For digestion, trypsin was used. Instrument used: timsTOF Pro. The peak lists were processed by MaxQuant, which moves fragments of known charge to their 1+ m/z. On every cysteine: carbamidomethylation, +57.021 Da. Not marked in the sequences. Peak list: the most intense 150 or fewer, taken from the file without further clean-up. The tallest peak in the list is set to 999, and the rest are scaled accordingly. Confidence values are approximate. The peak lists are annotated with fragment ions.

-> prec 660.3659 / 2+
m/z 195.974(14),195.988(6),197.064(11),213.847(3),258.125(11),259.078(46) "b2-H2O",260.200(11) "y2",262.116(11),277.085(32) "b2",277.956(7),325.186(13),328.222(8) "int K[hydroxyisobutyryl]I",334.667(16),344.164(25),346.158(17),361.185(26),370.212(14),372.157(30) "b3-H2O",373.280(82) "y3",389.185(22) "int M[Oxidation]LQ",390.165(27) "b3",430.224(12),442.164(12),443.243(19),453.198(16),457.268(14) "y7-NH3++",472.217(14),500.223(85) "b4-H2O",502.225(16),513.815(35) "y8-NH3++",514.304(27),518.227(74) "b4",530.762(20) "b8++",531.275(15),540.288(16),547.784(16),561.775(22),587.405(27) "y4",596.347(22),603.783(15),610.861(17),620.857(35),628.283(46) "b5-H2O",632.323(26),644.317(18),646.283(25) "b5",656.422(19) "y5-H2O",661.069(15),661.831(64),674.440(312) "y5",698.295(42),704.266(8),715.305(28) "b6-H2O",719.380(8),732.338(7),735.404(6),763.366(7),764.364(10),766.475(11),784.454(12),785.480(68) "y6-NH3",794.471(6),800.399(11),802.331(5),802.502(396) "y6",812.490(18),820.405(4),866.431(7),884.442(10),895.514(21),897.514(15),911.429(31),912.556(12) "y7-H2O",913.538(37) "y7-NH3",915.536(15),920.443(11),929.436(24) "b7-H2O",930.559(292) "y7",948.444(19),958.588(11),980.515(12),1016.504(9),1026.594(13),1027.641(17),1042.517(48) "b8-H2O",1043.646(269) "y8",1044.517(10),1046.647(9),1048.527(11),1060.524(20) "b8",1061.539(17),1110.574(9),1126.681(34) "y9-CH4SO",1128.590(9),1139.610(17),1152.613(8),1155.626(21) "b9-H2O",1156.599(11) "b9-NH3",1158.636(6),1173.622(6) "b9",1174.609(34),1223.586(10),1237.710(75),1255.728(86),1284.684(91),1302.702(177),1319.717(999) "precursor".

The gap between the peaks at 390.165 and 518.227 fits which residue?
The interval measures 128.062 and matches glutamine (Q), residue mass 128.059.

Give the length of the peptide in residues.
The peptide has 10 residues.

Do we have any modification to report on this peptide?
Modified: yes (oxidation on M2 and hydroxyisobutyrylation on K7).

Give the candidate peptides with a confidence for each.
EM[Oxidation]LQQSK[hydroxyisobutyryl]ILK - fairly confident